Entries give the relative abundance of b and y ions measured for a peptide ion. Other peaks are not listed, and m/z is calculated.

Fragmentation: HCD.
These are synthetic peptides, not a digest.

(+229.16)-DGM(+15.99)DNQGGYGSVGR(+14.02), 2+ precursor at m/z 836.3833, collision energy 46
* 189.1346, 78 (y1)
* 246.1561, 19 (y2)
* 345.1971, 100 (b1)
* 402.2186, 41 (b2)
* 432.2565, 11 (y4)
* 489.2780, 18 (y5)
* 549.2540, 5 (b3)
* 652.3413, 6 (y6)
* 664.2809, 6 (b4)
* 709.3628, 9 (y7)
* 766.3842, 18 (y8)
* 778.3239, 2 (b5)
* 894.4428, 5 (y9)
* 1008.4857, 34 (y10)
* 1020.4254, 2 (b8)
* 1123.5127, 11 (y11)

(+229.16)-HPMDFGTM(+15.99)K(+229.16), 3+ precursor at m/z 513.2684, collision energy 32
* 232.6446, 8 (b2^2+)
* 262.1592, 15 (y2^2+)
* 298.1648, 6 (b3^2+)
* 312.6830, 17 (y3^2+)
* 341.1938, 4 (y4^2+)
* 355.6783, 93 (b4^2+)
* 367.2291, 100 (b1)
* 376.2757, 50 (y1)
* 414.7280, 5 (y5^2+)
* 429.2125, 11 (b5^2+)
* 457.7232, 25 (b6^2+)
* 464.2819, 4 (b2)
* 523.3112, 39 (y2)
* 586.2881, 3 (y8^2+)
* 595.3224, 12 (b3)
* 624.3588, 15 (y3)
* 681.3802, 23 (y4)
* 710.3493, 53 (b4)
* 828.4487, 5 (y5)
* 857.4177, 10 (b5)
* 914.4392, 12 (b6)
* 943.4756, 6 (y6)
* 1015.4869, 2 (b7)

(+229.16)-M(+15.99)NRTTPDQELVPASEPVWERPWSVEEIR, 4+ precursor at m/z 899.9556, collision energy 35
* 175.1190, 49 (y1)
* 288.2030, 4 (y2)
* 324.1785, 3 (b3^2+)
* 425.2261, 1 (b5^2+)
* 491.2485, 1 (b2)
* 531.2660, 36 (b7^2+)
* 546.2882, 1 (y4)
* 586.3146, 88 (y9^2+)
* 595.2953, 8 (b8^2+)
* 645.3566, 1 (y5)
* 647.3497, 3 (b3)
* 650.8359, 11 (y10^2+)
* 659.8166, 56 (b9^2+)
* 689.6813, 1 (y17^3+)
* 716.3586, 61 (b10^2+)
* 732.3887, 5 (y6)
* 743.8755, 19 (y11^2+)
* 765.8928, 57 (b11^2+)
* 793.4097, 3 (y12^2+)
* 814.4192, 4 (b12^2+)
* 841.9361, 71 (y13^2+)
* 849.4450, 3 (b5)
* 849.9377, 4 (b13^2+)
* 884.4415, 75 (y22^3+)
* 893.4538, 4 (b14^2+)
* 906.4574, 5 (y14^2+)
* 918.4680, 3 (y7)
* 949.9734, 17 (y15^2+)
* 950.4750, 17 (y24^3+)
* 957.9751, 19 (b15^2+)
* 985.4919, 13 (y16^2+)
* 1006.5015, 4 (b16^2+)
* 1015.5208, 29 (y8)
* 1034.0183, 100 (y17^2+)
* 1056.0356, 5 (b17^2+)
* 1061.5247, 8 (b7)
* 1074.2056, 3 (y27^3+)
* 1083.5526, 11 (y18^2+)
* 1140.0946, 8 (y19^2+)
* 1141.5677, 4 (b27^3+)
* 1171.6218, 51 (y9)
* 1204.6158, 4 (y20^2+)
* 1268.6451, 13 (y21^2+)
* 1300.6644, 11 (y10)
* 1318.6259, 5 (b9)
* 1374.6851, 5 (y23^2+)
* 1431.7100, 5 (b10)
* 1486.7438, 11 (y11)
* 1530.7783, 13 (b11)
* 1585.8121, 3 (y12)
* 1682.8649, 4 (y13)

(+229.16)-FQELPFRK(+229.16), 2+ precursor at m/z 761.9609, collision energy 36
* 376.2757, 100 (y1)
* 377.2386, 40 (b1)
* 445.2947, 28 (y5^2+)
* 505.2972, 30 (b2)
* 573.8453, 10 (y7^2+)
* 574.3267, 14 (b7^2+)
* 634.3398, 81 (b3)
* 747.4238, 59 (b4)
* 776.4980, 42 (y4)
* 844.4766, 5 (b5)
* 889.5821, 38 (y5)
* 991.5450, 10 (b6)
* 1018.6247, 21 (y6)
* 1146.6832, 40 (y7)
* 1147.6461, 31 (b7)

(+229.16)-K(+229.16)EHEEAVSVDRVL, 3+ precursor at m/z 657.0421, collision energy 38
* 132.1019, 10 (y1)
* 231.1703, 10 (y2)
* 294.2177, 14 (b1^2+)
* 358.7390, 51 (b2^2+)
* 387.2714, 77 (y3)
* 427.2684, 54 (b3^2+)
* 491.7897, 56 (b4^2+)
* 502.2984, 8 (y4)
* 556.3110, 100 (b5^2+)
* 587.4281, 16 (b1)
* 591.8296, 96 (b6^2+)
* 601.3668, 14 (y5)
* 641.3638, 66 (b7^2+)
* 684.8798, 32 (b8^2+)
* 688.3988, 38 (y6)
* 716.4707, 11 (b2)
* 734.4140, 7 (b9^2+)
* 787.4672, 22 (y7)
* 791.9275, 49 (b10^2+)
* 858.5043, 38 (y8)
* 987.5469, 27 (y9)
* 1116.5895, 20 (y10)
* 1253.6484, 17 (y11)
* 1382.6910, 7 (y12)

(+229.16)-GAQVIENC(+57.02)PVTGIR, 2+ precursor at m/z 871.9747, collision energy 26
* 175.1190, 67 (y1)
* 287.1917, 24 (b1)
* 288.2030, 4 (y2)
* 345.2245, 16 (y3)
* 358.2288, 47 (b2)
* 446.2722, 20 (y4)
* 486.2874, 86 (b3)
* 545.3406, 3 (y5)
* 585.3558, 100 (b4)
* 642.3933, 42 (y6)
* 698.4398, 71 (b5)
* 802.4240, 28 (y7)
* 827.4824, 80 (b6)
* 916.4669, 71 (y8)
* 941.5254, 32 (b7)
* 1045.5095, 65 (y9)
* 1101.5560, 59 (b8)
* 1158.5936, 83 (y10)
* 1257.6620, 44 (y11)
* 1297.6772, 26 (b10)
* 1385.7206, 29 (y12)
* 1398.7249, 13 (b11)
* 1455.7463, 9 (b12)
* 1456.7577, 20 (y13)
* 1568.8304, 27 (b13)

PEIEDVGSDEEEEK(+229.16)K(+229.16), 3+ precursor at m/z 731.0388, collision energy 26
* 227.1026, 57 (b2)
* 340.1867, 21 (b3)
* 376.2757, 6 (y1)
* 431.7917, 4 (y3^2+)
* 469.2293, 14 (b4)
* 496.3130, 3 (y4^2+)
* 560.8344, 5 (y5^2+)
* 584.2562, 21 (b5)
* 625.3557, 11 (y6^2+)
* 682.8691, 8 (y7^2+)
* 726.3851, 41 (y8^2+)
* 754.8959, 100 (y9^2+)
* 804.4301, 26 (y10^2+)
* 861.9435, 30 (y11^2+)
* 926.4648, 31 (y12^2+)
* 983.0068, 34 (y13^2+)
* 1047.5282, 4 (y14^2+)